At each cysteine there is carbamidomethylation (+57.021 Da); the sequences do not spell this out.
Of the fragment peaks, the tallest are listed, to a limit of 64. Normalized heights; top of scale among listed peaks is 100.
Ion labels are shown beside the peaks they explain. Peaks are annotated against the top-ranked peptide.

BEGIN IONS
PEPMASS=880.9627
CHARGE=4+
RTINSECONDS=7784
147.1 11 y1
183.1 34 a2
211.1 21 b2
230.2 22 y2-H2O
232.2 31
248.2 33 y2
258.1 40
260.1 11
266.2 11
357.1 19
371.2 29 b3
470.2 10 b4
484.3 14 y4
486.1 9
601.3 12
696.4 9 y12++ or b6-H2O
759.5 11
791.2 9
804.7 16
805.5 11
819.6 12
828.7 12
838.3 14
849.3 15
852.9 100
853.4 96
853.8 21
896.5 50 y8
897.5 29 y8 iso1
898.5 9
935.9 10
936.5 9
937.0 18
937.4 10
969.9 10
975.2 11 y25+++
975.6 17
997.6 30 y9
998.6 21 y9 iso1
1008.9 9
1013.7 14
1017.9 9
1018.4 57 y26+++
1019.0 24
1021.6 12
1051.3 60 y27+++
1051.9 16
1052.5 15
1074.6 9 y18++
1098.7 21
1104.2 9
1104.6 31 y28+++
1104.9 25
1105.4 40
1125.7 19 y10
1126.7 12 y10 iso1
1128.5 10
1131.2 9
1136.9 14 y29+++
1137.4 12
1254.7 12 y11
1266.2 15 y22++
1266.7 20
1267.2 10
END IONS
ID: LPCVEDYLSAILNRVCLLHEKTPVSEHVTK (very high)
Mods: only the fixed ones
Chemical formula: C155H254N42O47S2
Monoisotopic mass: 3519.8218 Da
Cleavages seen: 14 of 29
Protein: Albumin (Alb, P07724)
Organism: Mus musculus
Measured neutral mass: 3519.822 Da

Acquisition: The sample is from Mus musculus. The digest was prepared with trypsin. MS2 resolution: low (0.5 m/z tolerance).